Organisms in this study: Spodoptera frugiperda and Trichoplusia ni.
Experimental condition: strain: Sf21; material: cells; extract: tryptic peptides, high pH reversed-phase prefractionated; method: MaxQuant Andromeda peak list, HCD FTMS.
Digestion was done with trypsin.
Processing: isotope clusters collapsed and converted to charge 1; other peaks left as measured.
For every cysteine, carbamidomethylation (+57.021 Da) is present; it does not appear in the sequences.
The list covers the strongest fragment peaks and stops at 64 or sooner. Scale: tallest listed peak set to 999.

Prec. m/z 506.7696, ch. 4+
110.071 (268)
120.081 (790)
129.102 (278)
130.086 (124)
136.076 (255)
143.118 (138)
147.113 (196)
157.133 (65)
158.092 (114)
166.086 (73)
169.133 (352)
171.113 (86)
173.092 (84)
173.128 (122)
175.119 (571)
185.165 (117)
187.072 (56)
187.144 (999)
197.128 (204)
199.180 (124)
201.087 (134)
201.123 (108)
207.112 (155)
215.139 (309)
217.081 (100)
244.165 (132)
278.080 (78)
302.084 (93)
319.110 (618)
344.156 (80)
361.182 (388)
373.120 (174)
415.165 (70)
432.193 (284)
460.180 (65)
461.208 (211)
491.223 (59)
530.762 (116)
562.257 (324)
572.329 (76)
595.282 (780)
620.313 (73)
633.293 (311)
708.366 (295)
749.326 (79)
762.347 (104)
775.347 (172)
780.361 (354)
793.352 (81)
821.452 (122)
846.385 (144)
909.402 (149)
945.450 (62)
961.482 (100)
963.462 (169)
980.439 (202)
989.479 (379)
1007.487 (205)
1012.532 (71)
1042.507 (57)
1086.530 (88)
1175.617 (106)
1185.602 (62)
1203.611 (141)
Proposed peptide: TIAGSHTHTTPVLLSFGER [90%]
Modifications: none; Calculated monoisotopic mass: 2023.0487 Da; Precursor mass error: +0.3 ppm; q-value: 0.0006; Neutral mass: 2023.049 Da
Marked peaks:
m/z 175.119: y1+
m/z 361.182: y3+
m/z 595.282: y5+
m/z 708.366: y6+
m/z 821.452: y7+
m/z 215.139: b2+
m/z 1007.487: b10+
m/z 1203.611: b12+
m/z 158.092: y1-NH3+
m/z 344.156: y3-NH3+
m/z 491.223: y4-NH3+
m/z 197.128: b2-H2O+
m/z 989.479: b10-H2O+
m/z 1086.530: b11-H2O+
m/z 1185.602: b12-H2O+
m/z 187.144: a2+
m/z 1175.617: a12+
m/z 1012.532: prec++
m/z 173.128: int. LS-CO
m/z 187.072: int. GE
m/z 201.123: int. LS
m/z 110.071: Imm-H
m/z 120.081: Imm-F